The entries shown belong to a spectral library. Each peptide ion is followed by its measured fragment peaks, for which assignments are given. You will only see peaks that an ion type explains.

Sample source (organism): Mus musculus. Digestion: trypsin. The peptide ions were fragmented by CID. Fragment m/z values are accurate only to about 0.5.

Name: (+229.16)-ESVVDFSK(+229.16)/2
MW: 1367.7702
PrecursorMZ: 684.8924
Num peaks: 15
331.09 5 a(1)+
359.06 16 b(1)+
376.13 14 y(1)+
463.13 14 y(2)+
517.10 6 a(3)+
545.17 19 b(3)+
610.18 100 y(3)+
611.18 11 y(3)+ M+1
644.23 23 b(4)+
675.93 39 precursor-H2O++
725.12 23 y(4)+
759.14 98 b(5)+
760.12 17 b(5)+ M+1
824.27 26 y(5)+
993.35 9 b(7)+
Match confidence: secure, 99%